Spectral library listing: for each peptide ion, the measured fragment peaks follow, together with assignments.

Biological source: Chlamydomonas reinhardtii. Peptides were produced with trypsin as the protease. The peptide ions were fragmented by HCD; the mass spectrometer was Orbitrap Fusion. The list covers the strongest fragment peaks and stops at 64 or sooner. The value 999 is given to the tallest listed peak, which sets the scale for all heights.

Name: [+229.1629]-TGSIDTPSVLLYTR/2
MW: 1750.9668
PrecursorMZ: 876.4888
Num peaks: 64
136.076 157 Imm-Y
173.478 400
175.119 204 y1
230.170 609 tag ion
331.216 159 b1
376.275 236
388.242 124 b2
397.241 94
401.263 236
475.275 220 b3
515.798 329
535.291 148 y4-NH3
573.308 95
674.401 184
702.398 128
703.384 844 b5
730.443 86
759.431 90
801.516 88
804.430 362 b6
805.418 124
823.956 171
844.469 178
845.975 92
854.482 336
858.481 95
867.499 324 precursor-H2O++
867.986 261 precursor-NH3++
919.497 135
930.355 181
943.543 235
948.554 315 y8
970.516 150 b8-H2O
988.518 126 b8
1005.579 156
1015.465 88
1030.582 221
1043.437 211
1049.600 999 y9
1077.543 91
1087.577 207 b9
1107.576 87
1128.595 95
1145.609 310
1164.632 194 y10
1165.620 115
1200.670 251 b10
1237.608 125
1258.688 133
1259.706 137 y11-H2O
1271.559 141
1278.690 120
1313.742 179 b11
1314.137 92
1364.763 116 y12
1365.744 98
1374.751 91
1421.770 261 y13
1422.742 145
1522.793 154
1523.816 168
1594.861 591
1597.878 351
1598.854 144
Confidence in the match: near certain

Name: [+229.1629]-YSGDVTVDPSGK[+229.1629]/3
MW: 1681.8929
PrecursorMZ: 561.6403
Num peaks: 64
157.098 33 int(PS-CO)
173.129 56 int(VT-CO)
173.478 27
183.113 22 int(VT-H2O)
185.092 72 int(PS)
201.124 48 int(VT)
213.087 35 int(DP)
215.103 26 int(DV)
230.171 103 tag ion
309.195 372 y4++
316.151 72 int(DVT)
349.190 30
357.702 17 y5-H2O++
366.709 52 y5++
376.276 97 y1
393.234 45 b1
403.716 20
408.709 18
412.703 17
417.714 103
426.720 99
433.298 283 y2
447.312 24
449.761 37
460.252 18
463.311 46
480.267 25 b2
502.319 39 y3-H2O
519.328 24
520.330 497 y3
530.314 64
537.287 38 b3
545.318 24
546.345 23
548.365 23
588.299 25
599.374 43 y4-H2O
610.342 35
616.379 42
617.383 999 y4
651.312 27
652.315 704 b4
662.405 22
675.390 31
714.402 25 y5-H2O
723.390 39 a5
732.411 299 y5
750.386 20
751.384 437 b5
769.411 26
774.362 100
808.412 85
824.440 40 a6
831.477 27 y6
834.422 412 b6-H2O
845.436 25
851.429 18
852.432 427 b6
873.435 49
923.509 28 a7
933.489 32 b7-H2O
944.469 29
951.503 74 b7
1066.528 296 b8
Confidence in the match: near certain

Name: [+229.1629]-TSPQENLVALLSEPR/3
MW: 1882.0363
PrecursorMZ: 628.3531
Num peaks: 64
102.054 37 Imm-E
173.462 41
173.481 63
175.119 72 y1
200.139 34
226.082 70 int(EN-H2O)
230.169 38 tag ion
244.093 100 int(EN)
244.157 50
255.146 95 y2-NH3
266.668 53
272.172 361 y2
284.196 30 int(LVA)
322.185 95
376.274 55
378.192 36
386.705 144
401.213 68 y3
418.250 218 b2
421.218 59
429.730 38
435.214 39
443.727 233
463.223 29
473.255 52
483.247 29
486.276 29
488.247 284 y4
491.262 34
491.758 73
500.269 427
527.291 43
532.331 47
549.804 90
601.331 335 y5
619.886 30
643.363 434 b4
699.419 27
714.416 369 y6
755.383 38 b5-NH3
771.407 28
772.405 317 b5
783.548 53
785.453 999 y7
790.440 44
798.489 29
855.512 72
858.451 45 a6
869.417 33 b6-NH3
884.522 541 y8
886.447 685 b6
898.569 31
968.597 47
971.536 41 a7
982.506 28 b7-NH3
997.606 69 y9
998.586 40
999.532 269 b7
1081.660 28
1098.651 113
1111.640 39 y10
1169.621 79
1170.641 30
1240.678 27
Confidence in the match: near certain